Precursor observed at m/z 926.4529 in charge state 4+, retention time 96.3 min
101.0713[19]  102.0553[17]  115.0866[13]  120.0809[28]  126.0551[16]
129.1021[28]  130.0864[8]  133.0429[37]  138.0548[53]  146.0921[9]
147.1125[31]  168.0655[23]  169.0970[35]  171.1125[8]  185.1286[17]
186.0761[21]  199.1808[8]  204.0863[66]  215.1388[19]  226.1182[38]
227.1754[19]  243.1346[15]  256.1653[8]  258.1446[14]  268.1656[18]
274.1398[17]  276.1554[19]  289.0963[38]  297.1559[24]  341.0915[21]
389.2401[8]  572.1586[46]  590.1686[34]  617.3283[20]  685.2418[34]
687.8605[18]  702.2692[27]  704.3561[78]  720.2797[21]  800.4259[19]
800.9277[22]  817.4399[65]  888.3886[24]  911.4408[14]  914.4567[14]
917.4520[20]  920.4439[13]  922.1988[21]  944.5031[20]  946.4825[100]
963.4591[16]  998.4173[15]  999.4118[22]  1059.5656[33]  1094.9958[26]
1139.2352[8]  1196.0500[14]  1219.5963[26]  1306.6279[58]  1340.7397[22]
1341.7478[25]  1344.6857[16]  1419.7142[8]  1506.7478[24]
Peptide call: QC(+57.02)C(+57.02)GTLPQAPSGKDAEKTPAVSISC(+57.02)LELSNNLEK
Confidence in the match: probable, 90%
Other possibilities: n/a
Modifications: carbamidomethylation on C2, carbamidomethylation on C3 and carbamidomethylation on C25
Precursor mass error: +3.4 ppm
Explained intensity: 56%
Bonds covered: 14 of 33
Protein's organism: Homo sapiens
Ion assignments: 101.0713 -> a1; 102.0553 -> imm(E); 129.1021 -> y1-H2O; 130.0864 -> y1-NH3; 133.0429 -> imm(C(cam)); 147.1125 -> y1; 169.0970 -> internal AP; 171.1125 -> internal AV; 215.1388 -> internal TL; 226.1182 -> internal PQ; 243.1346 -> internal LE; 258.1446 -> y2-H2O; 268.1656 -> internal PAV; 276.1554 -> y2; 289.0963 -> b2; 297.1559 -> internal PQA; 389.2401 -> y3; 590.1686 -> b5-NH3; 617.3283 -> y5; 702.2692 -> b6-H2O; 704.3561 -> y6; 720.2797 -> b6; 817.4399 -> y7; 922.1988 -> p-NH3^4; 946.4825 -> y8; 998.4173 -> b9-H2O; 1059.5656 -> y9; 1219.5963 -> y10; 1306.6279 -> y11; 1419.7142 -> y12; 1506.7478 -> y13

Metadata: Source organism: Homo sapiens. The proteins were cleaved with trypsin. Acquired with HCD fragmentation.